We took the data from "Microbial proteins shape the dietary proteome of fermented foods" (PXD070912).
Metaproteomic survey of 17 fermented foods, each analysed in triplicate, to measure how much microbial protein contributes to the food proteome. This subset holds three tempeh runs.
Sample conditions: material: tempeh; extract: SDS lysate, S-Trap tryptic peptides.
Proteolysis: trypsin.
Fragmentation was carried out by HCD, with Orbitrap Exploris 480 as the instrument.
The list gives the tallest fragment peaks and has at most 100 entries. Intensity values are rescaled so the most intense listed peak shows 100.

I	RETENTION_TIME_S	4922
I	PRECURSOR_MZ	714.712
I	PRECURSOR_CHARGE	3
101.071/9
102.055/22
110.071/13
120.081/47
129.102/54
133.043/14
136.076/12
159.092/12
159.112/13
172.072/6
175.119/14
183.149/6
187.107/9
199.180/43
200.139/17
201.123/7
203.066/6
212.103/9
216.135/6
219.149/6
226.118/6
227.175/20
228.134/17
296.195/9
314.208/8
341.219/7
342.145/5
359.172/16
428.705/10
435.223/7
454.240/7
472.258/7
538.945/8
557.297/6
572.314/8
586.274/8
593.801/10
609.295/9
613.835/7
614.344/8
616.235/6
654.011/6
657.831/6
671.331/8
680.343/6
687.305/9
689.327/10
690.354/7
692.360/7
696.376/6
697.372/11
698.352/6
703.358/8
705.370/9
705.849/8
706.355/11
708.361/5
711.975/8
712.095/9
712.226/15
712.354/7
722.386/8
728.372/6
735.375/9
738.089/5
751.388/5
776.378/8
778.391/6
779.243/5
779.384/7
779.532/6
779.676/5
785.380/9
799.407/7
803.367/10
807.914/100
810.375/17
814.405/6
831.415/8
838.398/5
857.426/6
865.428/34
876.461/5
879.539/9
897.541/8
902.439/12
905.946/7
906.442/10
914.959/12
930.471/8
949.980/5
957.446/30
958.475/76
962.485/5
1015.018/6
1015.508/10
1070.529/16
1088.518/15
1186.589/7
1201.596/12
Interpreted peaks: 175.119 (y1 +R), 807.914 (y14++), 865.428 (y15++ +D), 914.959 (y16++ +V), 958.475 (y17++ +S), 1015.018 (y18++ +L), 227.175 (b2 +LL), 314.208 (b3 +S), 799.407 (y14-NH3++), 906.442 (y16-NH3++), 296.195 (b3-H2O), 199.180 (a2), 102.055 (imm E), 136.076 (imm Y)
Possible peptides:
* LLSVDPLNYDDAPVEGIRR (highly likely)
Elemental formula: C94H152N26O31; Calculated monoisotopic mass: 2141.1117 Da; Matched intensity: 31%; Neutral mass: 2141.114 Da